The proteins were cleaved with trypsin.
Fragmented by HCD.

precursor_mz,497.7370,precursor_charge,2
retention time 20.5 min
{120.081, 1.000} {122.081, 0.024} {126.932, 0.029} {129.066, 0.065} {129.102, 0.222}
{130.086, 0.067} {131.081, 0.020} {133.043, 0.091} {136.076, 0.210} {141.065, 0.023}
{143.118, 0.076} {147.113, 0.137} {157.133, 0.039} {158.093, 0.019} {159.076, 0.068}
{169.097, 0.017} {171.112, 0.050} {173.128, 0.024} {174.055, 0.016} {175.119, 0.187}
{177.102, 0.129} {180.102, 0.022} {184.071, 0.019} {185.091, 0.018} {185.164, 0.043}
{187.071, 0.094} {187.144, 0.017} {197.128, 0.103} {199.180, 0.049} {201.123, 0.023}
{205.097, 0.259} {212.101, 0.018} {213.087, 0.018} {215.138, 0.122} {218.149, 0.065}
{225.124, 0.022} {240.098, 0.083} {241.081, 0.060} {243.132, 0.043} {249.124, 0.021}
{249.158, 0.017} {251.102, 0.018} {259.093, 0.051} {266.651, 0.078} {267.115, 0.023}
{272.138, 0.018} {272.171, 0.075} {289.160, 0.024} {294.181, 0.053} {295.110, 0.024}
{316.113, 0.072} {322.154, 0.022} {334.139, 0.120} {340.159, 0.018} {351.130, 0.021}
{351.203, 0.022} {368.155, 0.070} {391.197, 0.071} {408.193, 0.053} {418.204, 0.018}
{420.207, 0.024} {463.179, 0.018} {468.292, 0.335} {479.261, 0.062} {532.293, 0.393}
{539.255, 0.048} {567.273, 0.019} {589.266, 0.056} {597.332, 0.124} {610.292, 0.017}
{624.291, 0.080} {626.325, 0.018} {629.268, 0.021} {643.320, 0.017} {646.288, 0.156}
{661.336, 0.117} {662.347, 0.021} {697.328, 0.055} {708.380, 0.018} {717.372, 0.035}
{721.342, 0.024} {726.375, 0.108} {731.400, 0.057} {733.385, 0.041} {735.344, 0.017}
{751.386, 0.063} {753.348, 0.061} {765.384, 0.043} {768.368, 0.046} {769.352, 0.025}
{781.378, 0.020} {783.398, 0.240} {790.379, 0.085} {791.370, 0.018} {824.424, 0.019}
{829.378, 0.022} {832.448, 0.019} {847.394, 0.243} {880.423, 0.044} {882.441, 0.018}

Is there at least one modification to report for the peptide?
Modified: yes (oxidation on M7).

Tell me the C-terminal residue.
It is arginine (R).

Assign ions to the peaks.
{"175.119": "y1", "322.154": "y2", "532.293": "y4", "266.651": "y4(2+)", "661.336": "y5", "790.379": "y6", "847.394": "y7", "205.097": "b2", "334.139": "b3", "463.179": "b4", "158.093": "y1-NH3", "418.204": "y3-NH3", "468.292": "y4-CH4SO", "597.332": "y5-CH4SO", "643.320": "y5-H2O", "726.375": "y6-CH4SO", "783.398": "y7-CH4SO", "829.378": "y7-H2O", "177.102": "a2", "316.113": "int GEE", "120.081": "F immonium"}

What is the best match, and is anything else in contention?
FGEEPLM(ox)R
Certainty: almost certain

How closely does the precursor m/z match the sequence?
The computed m/z is 497.7368; the error is therefore +0.5 ppm.

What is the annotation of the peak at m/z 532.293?
m/z 532.293 corresponds to y4, i.e. the last 4 residues (PLMR), charge 1+.

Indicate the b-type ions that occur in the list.
b2, b3 and b4.